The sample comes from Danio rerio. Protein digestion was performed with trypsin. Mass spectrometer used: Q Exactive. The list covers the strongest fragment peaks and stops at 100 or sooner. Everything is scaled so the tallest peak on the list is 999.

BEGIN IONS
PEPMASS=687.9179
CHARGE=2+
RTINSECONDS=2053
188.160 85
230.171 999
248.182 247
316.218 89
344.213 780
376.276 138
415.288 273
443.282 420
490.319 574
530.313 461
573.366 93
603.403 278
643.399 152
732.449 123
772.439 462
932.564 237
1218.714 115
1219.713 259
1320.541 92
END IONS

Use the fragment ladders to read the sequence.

Neutral precursor mass: 1373.821 Da, from m/z 687.9179 at charge 2+.

y series (read from the C-terminus; start 19.018, water plus a proton):
y1 376.276: +357.258 = K(+229.16)
y(n) 490.319: +114.043 = perhaps N, or G + G
y(n) 603.403: +113.084 = L/I
y(n) 732.449: +129.046 = E
y(n) 932.564: +200.115 = a gap that fits L/I + S, or T + V (order open)
Delta mass, final y ion to intact peptide (MH+): 442.26 = a gap that fits N + V, after taking off the terminal +229.16 (order open)

b series from the N-terminal end, starting value H+ (1.007):
b1 344.213: +343.206 = N with the terminal +229.16
b2 443.282: +99.069 = V
b3 530.313: +87.031 = S
b4 643.399: +113.086 = L/I
b5 772.439: +129.040 = E

What the steps support is [TMT6plex]-NVSLEL(114.043 Da)K[TMT6plex]; they leave the rest open. Leu and Ile weigh the same, so both are written L.

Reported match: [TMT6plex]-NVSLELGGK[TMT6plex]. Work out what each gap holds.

GG accounts for the 114.043 gap (calc. 114.043).
Peptide mass: 1373.828 Da (calculated).

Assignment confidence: 0.99
What each peak is: 230.171 [whole tag], 316.218 [a1], 344.213 [b1], 376.276 [y1], 415.288 [a2], 443.282 [b2], 490.319 [y3], 530.313 [b3], 603.403 [y4], 643.399 [b4], 732.449 [y5], 772.439 [b5], 932.564 [y7]